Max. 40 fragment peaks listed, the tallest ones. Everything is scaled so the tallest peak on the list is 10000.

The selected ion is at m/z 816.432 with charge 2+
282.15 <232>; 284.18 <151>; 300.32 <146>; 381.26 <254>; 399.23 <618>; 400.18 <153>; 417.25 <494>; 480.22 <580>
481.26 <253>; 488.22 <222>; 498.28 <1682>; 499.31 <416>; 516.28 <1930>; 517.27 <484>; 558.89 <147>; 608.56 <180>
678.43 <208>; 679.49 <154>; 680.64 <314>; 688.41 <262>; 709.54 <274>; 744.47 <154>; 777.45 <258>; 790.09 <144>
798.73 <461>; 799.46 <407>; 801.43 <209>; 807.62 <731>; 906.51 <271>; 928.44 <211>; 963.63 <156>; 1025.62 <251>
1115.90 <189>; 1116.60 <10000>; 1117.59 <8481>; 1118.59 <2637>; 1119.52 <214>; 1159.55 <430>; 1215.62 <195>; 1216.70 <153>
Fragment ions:
y10	1116.60
y10 13C	1117.59
b5	516.28
b5-18	498.28
p-18^2+	807.62
b4-18	399.23
b4	417.25
b5 13C	517.27
y8	906.51
y7	777.45
a5	488.22
y6	678.43
b4-18 13C	400.18
Rank 1: VDTTVPIEVTIGEMK
Match probability: 80%
Other possibilities: IDTSVPIEVTIGEMK, 10%
The fragments do not clearly separate these candidates.
Neutral mass: 1630.849 Da

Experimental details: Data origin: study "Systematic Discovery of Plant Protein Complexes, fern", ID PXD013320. The sample derives from Ceratopteris richardii. The enzyme used for digestion was trypsin. The instrument was Orbitrap Fusion. Fragment masses are of low resolution, good to about 0.5 m/z.